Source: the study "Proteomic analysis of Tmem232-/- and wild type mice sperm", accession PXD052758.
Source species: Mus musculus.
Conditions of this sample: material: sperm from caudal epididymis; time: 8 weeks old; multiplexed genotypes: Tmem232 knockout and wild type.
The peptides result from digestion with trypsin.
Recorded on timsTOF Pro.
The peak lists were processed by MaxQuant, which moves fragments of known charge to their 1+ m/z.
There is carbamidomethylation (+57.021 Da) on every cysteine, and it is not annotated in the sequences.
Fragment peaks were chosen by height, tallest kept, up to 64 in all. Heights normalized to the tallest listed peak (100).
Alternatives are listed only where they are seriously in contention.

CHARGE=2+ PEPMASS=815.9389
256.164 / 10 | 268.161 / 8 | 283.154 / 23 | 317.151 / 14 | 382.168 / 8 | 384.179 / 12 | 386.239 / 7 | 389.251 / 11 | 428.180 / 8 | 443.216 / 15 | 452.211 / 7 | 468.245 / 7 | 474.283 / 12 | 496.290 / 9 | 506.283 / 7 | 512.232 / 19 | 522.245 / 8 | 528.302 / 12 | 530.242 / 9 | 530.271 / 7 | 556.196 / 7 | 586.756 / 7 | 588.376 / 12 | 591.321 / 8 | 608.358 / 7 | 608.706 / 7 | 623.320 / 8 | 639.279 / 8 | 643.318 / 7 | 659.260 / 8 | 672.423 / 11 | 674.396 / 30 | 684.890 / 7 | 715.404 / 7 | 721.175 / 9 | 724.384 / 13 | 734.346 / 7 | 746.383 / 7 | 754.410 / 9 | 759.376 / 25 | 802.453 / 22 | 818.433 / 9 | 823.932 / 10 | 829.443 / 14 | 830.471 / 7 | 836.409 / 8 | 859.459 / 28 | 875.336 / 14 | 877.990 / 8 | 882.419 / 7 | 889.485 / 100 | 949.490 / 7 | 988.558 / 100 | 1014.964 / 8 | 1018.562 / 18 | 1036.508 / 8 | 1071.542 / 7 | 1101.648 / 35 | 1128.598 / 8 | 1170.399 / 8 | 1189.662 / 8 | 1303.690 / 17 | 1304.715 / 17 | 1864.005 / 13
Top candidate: DVIDSLVSQSLWLR
P(correct): 0.99
Runners-up: none
Formula: C73H119N19O23; Calculated mass: 1629.8726 Da; Explained intensity: 44%; Protein's organism: Mus musculus; Order taken from the database: D1-I3, S10-L11, W12-R14
Peak assignments: 443.216 (b4), 474.283 (y3), 512.232 (b5-H2O), 530.242 (b5), 643.318 (b6), 674.396 (y5), 724.384 (b7-H2O), 802.453 (y6), 829.443 (b8), 889.485 (y7), 988.558 (y8), 1101.648 (y9), 1303.690 (y11)